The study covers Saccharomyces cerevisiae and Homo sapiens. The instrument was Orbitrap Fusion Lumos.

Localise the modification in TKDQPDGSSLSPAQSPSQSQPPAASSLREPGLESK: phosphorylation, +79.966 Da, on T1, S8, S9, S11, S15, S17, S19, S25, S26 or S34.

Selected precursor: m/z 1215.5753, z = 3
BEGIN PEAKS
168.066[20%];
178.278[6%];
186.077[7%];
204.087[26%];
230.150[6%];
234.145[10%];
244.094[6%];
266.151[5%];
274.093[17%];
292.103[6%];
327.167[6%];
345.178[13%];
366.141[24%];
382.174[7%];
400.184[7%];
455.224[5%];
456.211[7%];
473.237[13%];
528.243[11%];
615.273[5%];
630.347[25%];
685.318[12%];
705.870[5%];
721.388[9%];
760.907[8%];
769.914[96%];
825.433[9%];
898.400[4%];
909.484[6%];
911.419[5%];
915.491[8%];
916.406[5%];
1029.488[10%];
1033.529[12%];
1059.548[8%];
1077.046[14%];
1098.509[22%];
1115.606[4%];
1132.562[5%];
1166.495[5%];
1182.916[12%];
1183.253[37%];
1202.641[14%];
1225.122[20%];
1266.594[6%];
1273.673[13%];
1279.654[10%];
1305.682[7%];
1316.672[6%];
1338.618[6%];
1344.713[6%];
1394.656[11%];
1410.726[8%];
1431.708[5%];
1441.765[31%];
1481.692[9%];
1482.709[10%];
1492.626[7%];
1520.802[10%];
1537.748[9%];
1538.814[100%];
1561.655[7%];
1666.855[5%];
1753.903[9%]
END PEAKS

TKDQPDGSSLS[Phospho]PAQSPSQSQPPAASSLREPGLESK, with S11 as the site. The ions b9 at 916.406 and b10 at 1029.488 fit S11 and not S9. With the modification on S11 there is a fit to b9 at 916.406 and b10 at 1029.488; with it on S8 there is not. What is seen for y21++ at 1077.046, y24++ at 1225.122 and b14 at 1492.626 fits S11 and does not fit S15.

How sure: secure, 98%
Explained peaks:
234.145  y2
630.347  y6
915.491  y8
1115.606  y10
1202.641  y11
1273.673  y12
1344.713  y13
1441.765  y14
721.388  y14++
1538.814  y15
769.914  y15++
1753.903  y17
1033.529  y20++
1077.046  y21++
1225.122  y24++
230.150  b2
345.178  b3
473.237  b4
685.318  b6
916.406  b9
1029.488  b10
1492.626  b14
1520.802  y15-H2O
760.907  y15-H2O++
825.433  y16-NH3++
1132.562  y22-NH3++
1431.708  y29-H3PO4++
1537.748  y31-H3PO4++
327.167  b3-H2O
455.224  b4-H2O
456.211  b4-NH3
1098.509  b11-H3PO4
1266.594  b13-H3PO4
1394.656  b14-H3PO4
1481.692  b15-H3PO4
1561.655  b15-H2O
1182.916  p-H3PO4+++
244.094  int(DQ)
266.151  int(PPA)
400.184  int(QSPS)
528.243  int(PSQSQ)
1183.253  p-H3PO4+++ M+1
1482.709  b15-H3PO4 M+1